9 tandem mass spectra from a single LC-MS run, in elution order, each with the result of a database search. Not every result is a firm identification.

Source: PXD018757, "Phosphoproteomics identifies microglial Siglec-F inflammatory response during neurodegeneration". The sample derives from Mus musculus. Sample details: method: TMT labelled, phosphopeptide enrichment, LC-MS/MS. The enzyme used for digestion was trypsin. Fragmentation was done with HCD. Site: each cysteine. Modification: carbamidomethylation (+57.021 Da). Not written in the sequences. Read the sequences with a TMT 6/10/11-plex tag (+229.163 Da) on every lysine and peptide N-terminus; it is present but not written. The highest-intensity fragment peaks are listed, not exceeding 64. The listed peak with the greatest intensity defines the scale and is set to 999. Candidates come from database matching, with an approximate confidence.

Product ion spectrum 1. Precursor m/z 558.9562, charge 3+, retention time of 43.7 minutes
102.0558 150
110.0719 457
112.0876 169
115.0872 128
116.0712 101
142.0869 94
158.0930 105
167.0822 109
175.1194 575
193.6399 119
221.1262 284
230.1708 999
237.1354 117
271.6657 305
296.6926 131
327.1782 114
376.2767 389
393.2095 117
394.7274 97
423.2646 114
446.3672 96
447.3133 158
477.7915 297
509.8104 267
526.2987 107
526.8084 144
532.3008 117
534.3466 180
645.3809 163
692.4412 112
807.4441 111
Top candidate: RSS[+79.9663]LDGSESAK, 0.55; or RS[+79.9663]SLDGSESAK, 0.35
From protein: Probable G-protein coupled receptor 162 (Gpr162, Q3UN16)
Species: Mus musculus
Neutral mass: 1673.847 Da
Marked peaks for the leading candidate:
y1: 376.2767
y2: 447.3133
y3: 534.3466
y6: 807.4441
b1^2+: 193.6399
y4-H2O: 645.3809
b3-H3PO4^2+: 271.6657
parent-H3PO4^3+: 526.2987
imm. E: 102.0558
imm. R-NH3: 112.0876
intact tag: 230.1708

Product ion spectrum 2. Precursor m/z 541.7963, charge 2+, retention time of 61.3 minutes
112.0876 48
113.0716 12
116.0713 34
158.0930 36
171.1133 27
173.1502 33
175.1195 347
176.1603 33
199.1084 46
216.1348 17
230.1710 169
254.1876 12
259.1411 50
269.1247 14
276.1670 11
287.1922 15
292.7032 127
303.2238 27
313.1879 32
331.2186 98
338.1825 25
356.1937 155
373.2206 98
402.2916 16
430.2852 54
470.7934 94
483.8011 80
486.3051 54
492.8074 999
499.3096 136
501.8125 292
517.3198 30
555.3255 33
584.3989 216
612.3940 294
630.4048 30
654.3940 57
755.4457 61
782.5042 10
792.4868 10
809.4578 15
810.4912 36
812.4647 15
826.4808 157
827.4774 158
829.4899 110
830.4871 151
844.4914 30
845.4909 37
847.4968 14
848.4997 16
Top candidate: TVS[+79.9663]LPTR, 0.99
Precursor mass error: +4.1 ppm
From protein: Kinesin-like protein KIF21B (Kif21b, Q9QXL1)
Species: Mus musculus
Neutral mass: 1081.578 Da
Marked peaks:
y1: 175.1195
y2: 276.1670
y3: 373.2206
y4: 486.3051
b1: 331.2186
b2: 430.2852
y1-NH3: 158.0930
y2-NH3: 259.1411
y3-NH3: 356.1937
y5-H3PO4: 555.3255
y6-H3PO4: 654.3940
b3-H3PO4: 499.3096
b4-H3PO4: 612.3940
b6-H3PO4: 810.4912
a1: 303.2238
a2: 402.2916
parent-H3PO4^2+: 492.8074
int PT-CO: 171.1133
int PT: 199.1084
imm. R-NH3: 112.0876
intact tag: 230.1710

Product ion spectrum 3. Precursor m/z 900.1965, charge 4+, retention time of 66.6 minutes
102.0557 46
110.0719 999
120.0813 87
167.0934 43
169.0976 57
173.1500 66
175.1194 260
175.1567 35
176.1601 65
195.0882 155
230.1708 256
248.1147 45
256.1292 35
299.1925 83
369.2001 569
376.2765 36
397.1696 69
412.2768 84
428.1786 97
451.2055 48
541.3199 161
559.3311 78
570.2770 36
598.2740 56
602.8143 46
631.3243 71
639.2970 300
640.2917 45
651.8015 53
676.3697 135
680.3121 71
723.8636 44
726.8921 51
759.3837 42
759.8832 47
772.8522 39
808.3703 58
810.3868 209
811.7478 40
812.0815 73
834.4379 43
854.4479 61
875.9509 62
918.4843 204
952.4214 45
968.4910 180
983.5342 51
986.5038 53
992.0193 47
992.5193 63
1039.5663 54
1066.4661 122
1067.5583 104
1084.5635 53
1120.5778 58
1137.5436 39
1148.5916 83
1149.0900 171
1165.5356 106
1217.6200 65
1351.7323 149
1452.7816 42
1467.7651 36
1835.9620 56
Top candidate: S[+79.9663]LEPSENVHGAGGAFPASQTPSKPASADGHR, 0.99
Precursor mass error: +4.3 ppm
From protein: Proto-oncogene tyrosine-protein kinase Src (Src, P05480)
Species: Mus musculus
Neutral mass: 3596.757 Da
Marked peaks:
y1: 175.1194
y3: 369.2001
y8: 810.3868
y11: 1351.7323
y11^2+: 676.3697
y12: 1452.7816
y12^2+: 726.8921
y14^2+: 834.4379
y16: 1835.9620
y16^2+: 918.4843
y17^2+: 992.0193
y20^2+: 1084.5635
y22^2+: 1148.5916
y23^3+: 811.7478
b1: 397.1696
b3: 639.2970
b6: 952.4214
b7: 1066.4661
b8: 1165.5356
b9^2+: 651.8015
b10^2+: 680.3121
b13^2+: 772.8522
b14^2+: 808.3703
b2-H3PO4: 412.2768
b3-H3PO4: 541.3199
b6-H3PO4: 854.4479
b7-H3PO4: 968.4910
b8-H3PO4: 1067.5583
b9-H3PO4^2+: 602.8143
b10-H3PO4^2+: 631.3243
b13-H3PO4^2+: 723.8636
b14-H3PO4^2+: 759.3837
a8: 1137.5436
int HG-CO: 167.0934
int PA: 169.0976
int HG: 195.0882
int PAS: 256.1292
int PSEN: 428.1786
imm. E: 102.0557
imm. H: 110.0719
imm. F: 120.0813
intact tag: 230.1708
b14-H3PO4^2+ isotope: 759.8832
y23^3+ isotope: 812.0815
y17^2+ isotope: 992.5193
y22^2+ isotope: 1149.0900

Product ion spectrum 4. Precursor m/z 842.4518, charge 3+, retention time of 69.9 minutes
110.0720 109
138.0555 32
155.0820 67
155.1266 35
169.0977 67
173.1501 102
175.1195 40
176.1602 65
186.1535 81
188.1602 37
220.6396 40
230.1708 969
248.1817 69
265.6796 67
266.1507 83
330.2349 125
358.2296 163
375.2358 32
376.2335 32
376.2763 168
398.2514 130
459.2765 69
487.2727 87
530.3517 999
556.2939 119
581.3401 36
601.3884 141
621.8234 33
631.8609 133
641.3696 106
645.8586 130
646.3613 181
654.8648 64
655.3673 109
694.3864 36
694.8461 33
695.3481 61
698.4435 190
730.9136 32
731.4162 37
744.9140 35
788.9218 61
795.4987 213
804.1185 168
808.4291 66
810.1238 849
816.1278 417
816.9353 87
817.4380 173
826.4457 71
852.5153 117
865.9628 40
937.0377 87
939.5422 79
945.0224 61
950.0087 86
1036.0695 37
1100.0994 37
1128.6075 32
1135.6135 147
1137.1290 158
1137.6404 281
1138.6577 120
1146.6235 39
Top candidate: QES[+79.9663]FTKEPTSGPPAPGK, 0.90; or QESFT[+79.9663]KEPTSGPPAPGK, 0.10
Precursor mass error: +6.0 ppm
From protein: Centrosomal protein of 170 kDa protein B (Cep170b, Q80U49)
Species: Mus musculus
Neutral mass: 2524.334 Da
Marked peaks for the leading candidate:
y1: 376.2763
y3: 530.3517
y3^2+: 265.6796
y4: 601.3884
y5: 698.4435
y6: 795.4987
y6^2+: 398.2514
y7: 852.5153
y8: 939.5422
y10: 1137.6404
b1: 358.2296
b2: 487.2727
b7^2+: 694.8461
b3-H3PO4: 556.2939
b6-H3PO4^2+: 581.3401
b7-H3PO4^2+: 645.8586
b8-H3PO4^2+: 694.3864
b9-H3PO4^2+: 744.9140
b11-H3PO4^2+: 816.9353
a1: 330.2349
a2: 459.2765
int PPA: 266.1507
intact tag: 230.1708
b7-H3PO4^2+ isotope: 646.3613

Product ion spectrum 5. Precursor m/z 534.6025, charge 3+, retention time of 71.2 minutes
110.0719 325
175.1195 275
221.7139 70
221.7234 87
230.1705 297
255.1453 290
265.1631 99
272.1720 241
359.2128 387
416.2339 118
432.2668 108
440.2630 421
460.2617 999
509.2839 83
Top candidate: ETPPGGNLS[+79.9663]PAPR, 0.98
Precursor mass error: +2.7 ppm
From protein: Protein PRRC2A (Prrc2a, Q7TSC1)
Species: Mus musculus
Neutral mass: 1600.786 Da
Marked peaks:
y1: 175.1195
y2: 272.1720
y4: 440.2630
b1: 359.2128
b2: 460.2617
y2-NH3: 255.1453
y5-H3PO4: 509.2839
a2: 432.2668
intact tag: 230.1705

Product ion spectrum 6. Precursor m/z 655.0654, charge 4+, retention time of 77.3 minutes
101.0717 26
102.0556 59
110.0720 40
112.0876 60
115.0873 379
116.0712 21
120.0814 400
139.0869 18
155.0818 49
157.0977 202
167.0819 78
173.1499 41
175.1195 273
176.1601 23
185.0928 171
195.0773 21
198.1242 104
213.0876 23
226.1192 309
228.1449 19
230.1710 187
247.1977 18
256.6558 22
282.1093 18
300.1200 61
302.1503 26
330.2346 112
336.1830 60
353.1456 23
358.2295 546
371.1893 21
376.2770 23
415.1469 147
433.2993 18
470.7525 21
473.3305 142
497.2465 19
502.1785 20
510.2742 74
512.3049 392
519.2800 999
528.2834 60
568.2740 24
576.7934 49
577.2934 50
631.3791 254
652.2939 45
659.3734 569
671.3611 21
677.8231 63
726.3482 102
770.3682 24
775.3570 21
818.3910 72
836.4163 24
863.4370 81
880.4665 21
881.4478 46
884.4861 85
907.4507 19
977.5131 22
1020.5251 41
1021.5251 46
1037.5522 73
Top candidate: QPGFPQPSPSDDPSLS[+79.9663]PRQDR, 0.75; or QPGFPQPSPSDDPS[+79.9663]LSPRQDR, 0.20
From protein: Protein phosphatase 1 regulatory subunit 14A (Ppp1r14a, Q91VC7)
Species: Mus musculus
Neutral mass: 2616.232 Da
Marked peaks for the leading candidate:
y1: 175.1195
y5: 671.3611
y5^2+: 336.1830
y9^2+: 568.2740
b1: 358.2295
b3: 512.3049
b4: 659.3734
b6: 884.4861
y8-H3PO4^2+: 470.7525
y9-H3PO4: 1037.5522
y9-H3PO4^2+: 519.2800
y10-H3PO4^2+: 576.7934
y12-H3PO4^2+: 677.8231
y13-H3PO4^2+: 726.3482
y15-H3PO4^2+: 818.3910
a1: 330.2346
a4: 631.3791
int PG: 155.0818
int PS-CO: 157.0977
int PS-H2O: 167.0819
int PS: 185.0928
int PQ-CO: 198.1242
int DP: 213.0876
int PQ: 226.1192
int PSD-H2O: 282.1093
int PSD: 300.1200
int PGF: 302.1503
int PSDD: 415.1469
int PRQD: 497.2465
imm. Q: 101.0717
imm. R-NH3: 112.0876
imm. F: 120.0814
intact tag: 230.1710
y10-H3PO4^2+ isotope: 577.2934

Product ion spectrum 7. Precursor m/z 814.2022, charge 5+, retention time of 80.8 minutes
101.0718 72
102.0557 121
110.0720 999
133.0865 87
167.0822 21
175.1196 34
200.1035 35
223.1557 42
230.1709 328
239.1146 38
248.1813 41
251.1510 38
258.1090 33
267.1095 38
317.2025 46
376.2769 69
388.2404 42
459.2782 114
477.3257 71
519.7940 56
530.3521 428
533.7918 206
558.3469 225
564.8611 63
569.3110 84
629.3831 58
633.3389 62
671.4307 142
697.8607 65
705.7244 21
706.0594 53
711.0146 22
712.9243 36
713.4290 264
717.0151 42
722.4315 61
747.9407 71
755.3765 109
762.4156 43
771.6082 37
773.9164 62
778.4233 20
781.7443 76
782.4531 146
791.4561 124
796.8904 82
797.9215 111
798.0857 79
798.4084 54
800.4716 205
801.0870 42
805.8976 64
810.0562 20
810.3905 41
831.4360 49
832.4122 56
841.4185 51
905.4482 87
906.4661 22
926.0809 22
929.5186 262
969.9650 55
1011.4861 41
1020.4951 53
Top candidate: SAAVLEEHAQEDTAQETHLSS[+79.9663]PAES[+79.9663]PQKTK, 0.85; or SAAVLEEHAQEDTAQETHLS[+79.9663]SPAES[+79.9663]PQKTK, 0.10
Precursor mass error: +5.0 ppm
From protein: Ankyrin repeat and sterile alpha motif domain-containing protein 1B (Anks1b, Q8BIZ1)
Species: Mus musculus
Neutral mass: 4065.975 Da
Marked peaks for the leading candidate:
y1: 376.2769
y2: 477.3257
y5^2+: 530.3521
y9^2+: 762.4156
b1: 317.2025
b2: 388.2404
b3: 459.2782
b4: 558.3469
b5: 671.4307
b6: 800.4716
b7: 929.5186
b8^2+: 533.7918
b9^2+: 569.3110
b10^2+: 633.3389
b11^2+: 697.8607
b12^2+: 755.3765
b13^2+: 805.8976
b14^2+: 841.4185
b15^2+: 905.4482
b16^2+: 969.9650
b17^2+: 1020.4951
y6-H3PO4^2+: 564.8611
y7-H3PO4^2+: 629.3831
y9-H3PO4^2+: 713.4290
b13-H2O^2+: 796.8904
b14-H2O^2+: 832.4122
b17-H2O^2+: 1011.4861
int AQ: 200.1035
int HL-CO: 223.1557
int TH: 239.1146
int HL: 251.1510
int QE: 258.1090
int EH: 267.1095
imm. Q: 101.0718
imm. E: 102.0557
imm. H: 110.0720
intact tag: 230.1709

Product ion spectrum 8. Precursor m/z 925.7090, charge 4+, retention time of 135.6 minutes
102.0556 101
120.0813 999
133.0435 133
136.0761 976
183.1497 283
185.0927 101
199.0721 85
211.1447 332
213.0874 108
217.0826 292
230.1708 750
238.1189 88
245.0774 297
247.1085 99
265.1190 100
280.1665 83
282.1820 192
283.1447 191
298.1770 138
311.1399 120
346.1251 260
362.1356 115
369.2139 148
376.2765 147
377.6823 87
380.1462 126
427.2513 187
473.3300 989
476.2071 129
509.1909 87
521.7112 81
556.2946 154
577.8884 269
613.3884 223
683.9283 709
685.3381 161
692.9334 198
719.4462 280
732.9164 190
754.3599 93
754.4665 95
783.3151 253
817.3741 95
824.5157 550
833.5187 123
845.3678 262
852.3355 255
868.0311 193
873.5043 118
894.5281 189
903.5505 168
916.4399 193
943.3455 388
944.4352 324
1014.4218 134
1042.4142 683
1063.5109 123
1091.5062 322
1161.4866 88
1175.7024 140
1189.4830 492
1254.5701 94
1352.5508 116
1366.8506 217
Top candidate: AGS[+79.9663]EECVFYTDEVASPLAPDLAKAS[+79.9663]PK, 0.99
Precursor mass error: +7.2 ppm
From protein: Protein MTSS 2 (Mtss2, Q6P9S0)
Species: Mus musculus
Neutral mass: 3698.807 Da
Marked peaks:
y1: 376.2765
y2: 473.3300
y9^2+: 732.9164
y12^2+: 873.5043
b5: 783.3151
b6: 943.3455
b7: 1042.4142
b8: 1189.4830
b9: 1352.5508
y4-H3PO4: 613.3884
y7-H3PO4^2+: 577.8884
y9-H3PO4: 1366.8506
y9-H3PO4^2+: 683.9283
y10-H3PO4^2+: 719.4462
y12-H3PO4^2+: 824.5157
y13-H3PO4^2+: 868.0311
y14-H3PO4^2+: 903.5505
b3-H3PO4: 427.2513
b4-H3PO4: 556.2946
b5-H3PO4: 685.3381
b6-H3PO4: 845.3678
b7-H3PO4: 944.4352
b8-H3PO4: 1091.5062
b9-H3PO4: 1254.5701
a7: 1014.4218
a8: 1161.4866
int PL-CO: 183.1497
int SP: 185.0927
int TD-H2O: 199.0721
int PL: 211.1447
int PD: 213.0874
int TD: 217.0826
int DE: 245.0774
int YT-H2O: 247.1085
int YT: 265.1190
int SPL-H2O: 280.1665
int PLA: 282.1820
int FY-CO: 283.1447
int SPL: 298.1770
int FY: 311.1399
int TDE: 346.1251
int YTD-H2O: 362.1356
int ASPL: 369.2139
int YTD: 380.1462
int YTDE: 509.1909
int PDLAK: 754.4665
imm. E: 102.0556
imm. F: 120.0813
imm. C(cam): 133.0435
imm. Y: 136.0761
intact tag: 230.1708

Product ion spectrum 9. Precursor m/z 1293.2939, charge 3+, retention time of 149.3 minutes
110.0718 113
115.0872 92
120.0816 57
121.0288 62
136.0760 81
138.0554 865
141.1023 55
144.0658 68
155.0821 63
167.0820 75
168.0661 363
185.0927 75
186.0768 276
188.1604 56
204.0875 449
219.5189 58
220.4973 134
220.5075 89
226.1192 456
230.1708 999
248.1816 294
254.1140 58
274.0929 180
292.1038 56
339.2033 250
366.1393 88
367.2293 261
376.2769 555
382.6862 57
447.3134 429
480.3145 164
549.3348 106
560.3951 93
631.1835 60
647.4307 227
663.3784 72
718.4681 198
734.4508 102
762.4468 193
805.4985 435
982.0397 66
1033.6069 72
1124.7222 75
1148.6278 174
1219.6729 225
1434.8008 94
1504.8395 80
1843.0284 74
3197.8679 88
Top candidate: HLS[+79.9663]NVSSTGSIDM[+15.9949]VDS[+79.9663]PQLATLADEVSASLAK, 0.45; or HLSNVS[+79.9663]STGSIDM[+15.9949]VDS[+79.9663]PQLATLADEVSASLAK, 0.15; or HLSNVSS[+79.9663]TGSIDM[+15.9949]VDS[+79.9663]PQLATLADEVSASLAK, 0.10
Neutral mass: 3876.860 Da
Marked peaks for the leading candidate:
y1: 376.2769
y2: 447.3134
y3: 560.3951
y4: 647.4307
y5: 718.4681
y6: 805.4985
y8: 1033.6069
y9: 1148.6278
y10: 1219.6729
y13: 1504.8395
y16: 1843.0284
b1: 367.2293
b2: 480.3145
b3-H3PO4: 549.3348
b4-H3PO4: 663.3784
b5-H3PO4: 762.4468
int PQL: 339.2033
imm. H: 110.0718
intact tag: 230.1708